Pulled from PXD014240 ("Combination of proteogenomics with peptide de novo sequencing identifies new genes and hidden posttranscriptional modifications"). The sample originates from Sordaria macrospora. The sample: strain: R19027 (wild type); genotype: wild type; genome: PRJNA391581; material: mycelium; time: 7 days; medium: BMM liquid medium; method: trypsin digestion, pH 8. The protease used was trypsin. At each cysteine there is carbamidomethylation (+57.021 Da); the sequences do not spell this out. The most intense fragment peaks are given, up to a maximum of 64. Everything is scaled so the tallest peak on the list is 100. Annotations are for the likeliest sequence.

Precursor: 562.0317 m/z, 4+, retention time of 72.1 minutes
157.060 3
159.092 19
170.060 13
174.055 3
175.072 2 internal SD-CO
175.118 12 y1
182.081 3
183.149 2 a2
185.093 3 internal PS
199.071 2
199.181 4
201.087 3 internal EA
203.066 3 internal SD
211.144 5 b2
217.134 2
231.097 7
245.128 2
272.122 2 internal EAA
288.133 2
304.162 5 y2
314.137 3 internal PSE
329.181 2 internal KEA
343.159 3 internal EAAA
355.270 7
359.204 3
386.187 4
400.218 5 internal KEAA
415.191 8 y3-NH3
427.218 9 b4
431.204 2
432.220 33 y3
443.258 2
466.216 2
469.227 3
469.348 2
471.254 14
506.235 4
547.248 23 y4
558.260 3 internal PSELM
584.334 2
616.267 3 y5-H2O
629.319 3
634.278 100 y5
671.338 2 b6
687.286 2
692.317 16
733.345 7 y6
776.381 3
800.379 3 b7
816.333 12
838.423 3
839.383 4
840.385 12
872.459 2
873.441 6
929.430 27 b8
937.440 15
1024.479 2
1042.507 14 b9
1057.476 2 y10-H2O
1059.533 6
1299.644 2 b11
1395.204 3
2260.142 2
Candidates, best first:
* IPSELMEEIKEAAAVSDQER (99%)
Mods: none | Molecular formula: C94H157N25O36S | Theoretical neutral mass: 2244.0944 Da | Explained intensity: 59% | Bonds covered: 13 of 19 | Species: Sordaria macrospora
Probable co-eluting peptide: WPFWM[Oxidation]SPR, charge 2, m/z 561.76; its peaks: y3 359.204, b3 431.204, y4 506.235, y5 692.317, y6 839.383